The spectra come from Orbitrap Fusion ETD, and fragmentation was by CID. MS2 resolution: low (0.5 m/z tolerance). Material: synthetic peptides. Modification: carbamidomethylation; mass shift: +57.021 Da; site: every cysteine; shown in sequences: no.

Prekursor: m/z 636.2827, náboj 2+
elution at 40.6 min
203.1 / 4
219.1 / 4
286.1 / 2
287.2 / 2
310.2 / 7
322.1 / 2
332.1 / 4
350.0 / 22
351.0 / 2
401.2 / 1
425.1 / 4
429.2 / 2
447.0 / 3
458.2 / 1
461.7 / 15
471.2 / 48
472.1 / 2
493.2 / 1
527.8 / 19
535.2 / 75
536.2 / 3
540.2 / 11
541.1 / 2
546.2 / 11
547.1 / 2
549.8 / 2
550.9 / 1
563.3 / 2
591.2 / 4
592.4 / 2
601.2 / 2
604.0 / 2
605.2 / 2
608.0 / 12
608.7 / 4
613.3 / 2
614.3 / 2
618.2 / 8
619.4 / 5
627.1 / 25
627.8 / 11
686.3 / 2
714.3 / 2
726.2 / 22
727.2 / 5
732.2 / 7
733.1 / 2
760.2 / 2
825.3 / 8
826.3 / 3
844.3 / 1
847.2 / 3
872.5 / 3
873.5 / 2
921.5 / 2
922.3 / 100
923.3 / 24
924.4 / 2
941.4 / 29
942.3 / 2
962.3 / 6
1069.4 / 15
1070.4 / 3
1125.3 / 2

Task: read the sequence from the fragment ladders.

Precursor m/z = 636.2827, charge = 2+, neutral mass = 1270.551 Da.

y series from the C-terminal end, starting value H2O + H+ (19.018):
y2 310.2: +291.2 = a gap consistent with C(+57.02) + M, or K/Q + Y
y3 425.1: +114.9 = D
y4 540.2: +115.1 = D
y5 726.2: +186.0 = W
y6 825.3: +99.1 = V
y7 922.3: +97.0 = P
y8 1069.4: +147.1 = F
Subtract the last y ion from the whole peptide (MH+): 202.2 = a gap consistent with A + M, or D + S, or T + T

b ions in order from the N-terminus, measured from a proton (1.007):
b2 203.1: +202.1 = a gap consistent with A + M, or D + S, or T + T
b3 350.0: +146.9 = F
b4 447.0: +97.0 = P
b5 546.2: +99.2 = V
b6 732.2: +186.0 = W
b7 847.2: +115.0 = D
b8 962.3: +115.1 = D
b9 1125.3: +163.0 = Y
Whole peptide (MH+, less water) minus the last b ion: 128.2 = K/Q

That gives {202.1}FPVWDDY(K/Q); these steps do not settle the rest.

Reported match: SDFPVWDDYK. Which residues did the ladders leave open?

- SD: calculated 202.059, observed 202.1
Whole peptide: calculated 1270.551 Da, measured 1270.551.

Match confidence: 99%
Fragment annotation: {"203.1": "b2", "310.2": "y2", "322.1": "a3", "332.1": "b3-H2O", "350.0": "b3", "351.0": "b3 13C", "425.1": "y3", "447.0": "b4", "461.7": "y7++", "535.2": "y8++", "540.2": "y4", "541.1": "y4 13C", "546.2": "b5", "547.1": "b5 13C", "627.1": "parent-H2O++", "726.2": "y5", "727.2": "y5 13C", "732.2": "b6", "733.1": "b6 13C", "825.3": "y6", "826.3": "y6 13C", "847.2": "b7", "922.3": "y7", "923.3": "y7 13C", "962.3": "b8", "1069.4": "y8", "1070.4": "y8 13C", "1125.3": "b9"}